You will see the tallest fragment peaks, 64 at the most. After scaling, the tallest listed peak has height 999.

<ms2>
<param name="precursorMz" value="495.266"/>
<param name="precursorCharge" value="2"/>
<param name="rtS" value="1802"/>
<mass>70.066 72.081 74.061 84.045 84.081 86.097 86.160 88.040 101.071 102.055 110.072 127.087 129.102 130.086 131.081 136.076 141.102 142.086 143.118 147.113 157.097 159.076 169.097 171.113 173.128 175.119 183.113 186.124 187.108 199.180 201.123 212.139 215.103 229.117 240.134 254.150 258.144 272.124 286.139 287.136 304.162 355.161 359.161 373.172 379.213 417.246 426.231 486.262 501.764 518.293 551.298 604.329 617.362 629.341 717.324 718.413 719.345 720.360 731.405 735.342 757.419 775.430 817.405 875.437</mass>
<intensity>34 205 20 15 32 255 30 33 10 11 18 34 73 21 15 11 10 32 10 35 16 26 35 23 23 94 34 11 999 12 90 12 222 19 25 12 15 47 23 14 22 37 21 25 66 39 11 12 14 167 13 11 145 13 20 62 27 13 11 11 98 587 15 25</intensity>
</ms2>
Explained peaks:
  72.08 V immonium
  74.06 T immonium
  84.05 E-H2O immonium
  86.10 L/I immonium
  88.04 a1
  102.06 E immonium
  129.10 int VG-CO
  131.08 int GT-CO
  157.10 int VG
  159.08 int GT
  173.13 int TV-CO
  175.12 y1
  183.11 int TV-H2O
  187.11 a2
  201.12 int TV
  215.10 b2
  240.13 int VGT-H2O
  258.14 int VGT
  272.12 b3
  287.14 y2-NH3
  304.16 y2
  355.16 b4-H2O
  373.17 b4
  379.21 y7-H2O^2+
  417.25 y3
  486.26 precursor-H2O^2+
  518.29 y4
  617.36 y5
  718.41 y6
  757.42 y7-H2O
  775.43 y7
Putative peptide: DVGTVTLER, 99%
Modifications: none
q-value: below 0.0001
From protein: Calcium-binding protein (Pden_0797, A1B065)
Neutral mass: 988.517 Da
Residues the ladder does not order: D1-V2

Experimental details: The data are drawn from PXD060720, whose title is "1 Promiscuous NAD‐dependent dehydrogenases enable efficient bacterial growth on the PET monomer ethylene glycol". The sample analysed here came from Paracoccus denitrificans SD1. Sample details: material: cells. Digestion: trypsin. The measurements used Orbitrap Exploris 480 as the mass spectrometer and HCD for fragmentation.